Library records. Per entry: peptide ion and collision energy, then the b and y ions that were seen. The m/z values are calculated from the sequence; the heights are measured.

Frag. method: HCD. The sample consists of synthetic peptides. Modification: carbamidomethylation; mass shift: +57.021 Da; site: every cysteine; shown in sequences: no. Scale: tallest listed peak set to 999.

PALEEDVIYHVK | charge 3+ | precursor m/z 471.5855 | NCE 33
1131.568(53) = y9,
1002.525(75) = y8,
873.483(71) = y7,
758.456(154) = y6,
754.362(140) = b7,
659.388(658) = y5,
655.293(945) = b6,
546.303(999) = y4,
540.266(334) = b5,
411.224(470) = b4,
383.240(477) = y3,
330.197(46) = y5²⁺,
282.181(345) = b3,
273.655(55) = y4²⁺,
246.181(227) = y2,
169.097(533) = b2,
147.113(280) = y1

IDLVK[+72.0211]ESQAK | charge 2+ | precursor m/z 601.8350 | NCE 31
1089.579(347) = y9,
1056.557(1) = b9,
985.520(2) = b8,
974.552(318) = y8,
861.468(500) = y7,
770.429(4) = b6,
762.399(999) = y6,
641.387(5) = b5,
562.283(395) = y5,
487.779(100) = y8²⁺,
441.271(75) = b4,
433.241(274) = y4,
431.237(128) = y7²⁺,
429.234(88) = b7²⁺,
385.718(3) = b6²⁺,
381.703(76) = y6²⁺,
346.208(42) = y3,
342.202(451) = b3,
229.118(662) = b2,
218.150(142) = y2,
147.113(188) = y1

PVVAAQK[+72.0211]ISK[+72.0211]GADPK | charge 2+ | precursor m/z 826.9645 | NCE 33
1456.801(140) = y13,
1357.732(263) = y12,
1286.695(210) = y11,
1215.658(154) = y10,
1087.599(206) = y9,
966.562(70) = b9,
887.483(247) = y8,
879.530(51) = b8,
774.399(362) = y7,
766.446(208) = b7,
687.367(86) = y6,
566.330(85) = b6,
487.251(194) = y5,
438.271(124) = b5,
430.230(38) = y4,
367.234(278) = b4,
359.193(62) = y3,
296.197(577) = b3,
244.166(999) = y2,
197.128(975) = b2,
147.113(157) = y1